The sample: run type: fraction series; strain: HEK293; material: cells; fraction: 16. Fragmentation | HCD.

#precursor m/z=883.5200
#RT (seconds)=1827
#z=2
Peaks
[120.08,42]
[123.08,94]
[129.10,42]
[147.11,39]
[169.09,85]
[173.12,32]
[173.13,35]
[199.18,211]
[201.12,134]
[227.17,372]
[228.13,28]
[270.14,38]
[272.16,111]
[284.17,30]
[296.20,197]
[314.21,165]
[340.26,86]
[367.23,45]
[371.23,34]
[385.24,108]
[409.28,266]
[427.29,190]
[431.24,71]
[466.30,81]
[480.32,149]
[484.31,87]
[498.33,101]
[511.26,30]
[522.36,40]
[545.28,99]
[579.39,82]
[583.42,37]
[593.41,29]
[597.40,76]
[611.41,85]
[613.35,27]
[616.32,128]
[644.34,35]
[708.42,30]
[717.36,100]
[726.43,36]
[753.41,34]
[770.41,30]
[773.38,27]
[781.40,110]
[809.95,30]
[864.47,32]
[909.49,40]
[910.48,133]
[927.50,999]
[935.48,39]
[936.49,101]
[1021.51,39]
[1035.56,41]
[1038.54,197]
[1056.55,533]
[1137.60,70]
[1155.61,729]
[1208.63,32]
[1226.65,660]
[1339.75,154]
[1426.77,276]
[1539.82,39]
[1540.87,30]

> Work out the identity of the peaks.
- y1, 147.11
- y2, 284.17
- y3, 431.24
- y4, 545.28
- y5, 616.32
- y6, 717.36
- y8, 927.50
- y9, 1056.55
- y10, 1155.61
- y11, 1226.65
- y13, 1426.77
- b2, 227.17
- b3, 340.26
- b4, 427.29
- b6, 611.41
- y1-H2O, 129.10
- y8-H2O, 909.49
- y8-NH3, 910.48
- y9-H2O, 1038.54
- y10-H2O, 1137.60
- y11-H2O, 1208.63
- b4-H2O, 409.28
- b5-H2O, 522.36
- b6-H2O, 593.41
- a2, 199.18
- a6, 583.42
- internal LS-CO, 173.13
- internal LS, 201.12
- internal SLA, 272.16
- internal LLS-H2O, 296.20
- internal LLS, 314.21
- internal SLAV, 371.23
- internal LSLA, 385.24
- internal PLTANF, 644.34
- imm(F), 120.08

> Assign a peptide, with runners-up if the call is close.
{"LLLSLAVEPLTANFHK": 0.90}